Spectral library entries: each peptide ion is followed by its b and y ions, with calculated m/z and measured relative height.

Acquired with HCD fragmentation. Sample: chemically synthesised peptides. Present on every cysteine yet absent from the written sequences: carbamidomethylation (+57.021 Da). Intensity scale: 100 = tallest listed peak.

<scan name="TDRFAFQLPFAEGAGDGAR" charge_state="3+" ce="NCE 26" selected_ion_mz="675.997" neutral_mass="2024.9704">
<masses>175.119 217.082 246.156 273.635 303.178 366.667 369.682 373.183 402.186 418.204 433.711 475.226 490.253 520.251 524.246 538.780 546.263 580.788 591.289 603.284 612.314 647.833 712.354 732.327 738.357 740.865 776.383 803.364 866.416 905.455 950.433 979.500 1047.485 1160.569 1223.621 1294.658</masses>
<heights>4 1 1 1 19 1 3 1 3 9 22 28 23 1 100 15 14 11 14 65 8 9 6 39 9 5 3 37 47 1 19 100 73 3 6 4</heights>
<ion>"y1" "b2" "y2" "y6++" "y3" "y8++" "b6++" "b3" "y9++" "y4" "b7++" "y5" "b8++" "b4" "y11++" "b9++" "y6" "y12++" "b5" "y7" "b10++" "b11++" "b12++" "y8" "b6" "b13++" "b14++" "y9" "b7" "y17++" "y10" "b8" "y11" "y12" "b10" "b11"</ion>
</scan>

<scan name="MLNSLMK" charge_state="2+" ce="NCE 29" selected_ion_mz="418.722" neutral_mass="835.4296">
<masses>147.113 245.132 278.153 359.175 391.237 446.207 478.269 559.291 592.312 705.396</masses>
<heights>18 18 38 3 10 7 21 3 100 88</heights>
<ion>"y1" "b2" "y2" "b3" "y3" "b4" "y4" "b5" "y5" "y6"</ion>
</scan>

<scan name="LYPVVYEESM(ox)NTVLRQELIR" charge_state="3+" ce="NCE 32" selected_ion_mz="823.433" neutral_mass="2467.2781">
<masses>175.119 277.155 288.203 374.207 401.287 473.276 513.825 564.348 572.344 621.370 658.388 738.404 802.925 867.446 948.978 998.512 1048.046 1096.573</masses>
<heights>11 16 1 6 4 1 1 1 3 1 3 11 20 31 87 100 20 50</heights>
<ion>"y1" "b2" "y2" "b3" "y3" "b4" "y8++" "y9++" "b5" "y10++" "y5" "y12++" "y13++" "y14++" "y15++" "y16++" "y17++" "y18++"</ion>
</scan>

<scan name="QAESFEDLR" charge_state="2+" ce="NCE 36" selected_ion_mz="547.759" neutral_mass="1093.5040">
<masses>175.119 200.103 288.203 329.146 340.174 403.230 532.273 679.341 766.373 895.416 966.453</masses>
<heights>15 5 100 3 1 14 20 19 32 22 7</heights>
<ion>"y1" "b2" "y2" "b3" "y5++" "y3" "y4" "y5" "y6" "y7" "y8"</ion>
</scan>

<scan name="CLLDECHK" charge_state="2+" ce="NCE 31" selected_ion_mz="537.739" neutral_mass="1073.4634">
<masses>147.113 274.122 284.172 287.126 344.640 387.206 401.182 444.202 457.724 464.686 502.233 573.245 631.276 688.272 791.306 801.356 914.440 928.365</masses>
<heights>4 40 10 1 1 9 6 9 4 1 3 17 1 45 1 100 10 2</heights>
<ion>"y1" "b2" "y2" "y4++" "y5++" "b3" "y6++" "y3" "y7++" "b7++" "b4" "y4" "b5" "y5" "b6" "y6" "y7" "b7"</ion>
</scan>

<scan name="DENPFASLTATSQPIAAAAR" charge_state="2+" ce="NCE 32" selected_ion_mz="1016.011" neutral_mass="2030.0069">
<masses>175.119 245.077 246.156 317.193 359.120 388.230 456.173 459.267 572.352 603.241 669.404 674.278 761.310 797.463 836.954 874.394 884.495 975.442 985.543 1056.580 1157.627 1270.711 1357.743 1428.781 1575.849 1672.902</masses>
<heights>12 16 7 10 28 13 18 16 3 7 60 12 10 19 2 4 40 4 60 56 100 35 67 26 5 5</heights>
<ion>"y1" "b2" "y2" "y3" "b3" "y4" "b4" "y5" "y6" "b5" "y7" "b6" "b7" "y8" "y17++" "b8" "y9" "b9" "y10" "y11" "y12" "y13" "y14" "y15" "y16" "y17"</ion>
</scan>

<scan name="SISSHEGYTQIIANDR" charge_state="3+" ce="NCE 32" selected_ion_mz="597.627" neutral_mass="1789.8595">
<masses>175.119 201.123 238.117 294.659 404.189 475.226 481.714 545.744 588.310 602.286 640.318 641.289 698.310 701.394 708.847 752.363 795.879 829.453 861.374 962.421 1090.480 1203.564</masses>
<heights>31 26 3 7 15 71 4 5 100 4 4 6 10 38 5 4 8 8 12 5 16 6</heights>
<ion>"y1" "b2" "y4++" "y5++" "y3" "y4" "b9++" "b10++" "y5" "b11++" "y11++" "b6" "b7" "y6" "y12++" "y13++" "y14++" "y7" "b8" "b9" "b10" "b11"</ion>
</scan>

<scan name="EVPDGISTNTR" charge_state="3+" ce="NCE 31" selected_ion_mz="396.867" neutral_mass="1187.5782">
<masses>175.119 276.167 326.171 390.210 491.257 498.219 578.289 748.395</masses>
<heights>98 27 60 75 49 47 100 22</heights>
<ion>"y1" "y2" "b3" "y3" "y4" "b5" "y5" "y7"</ion>
</scan>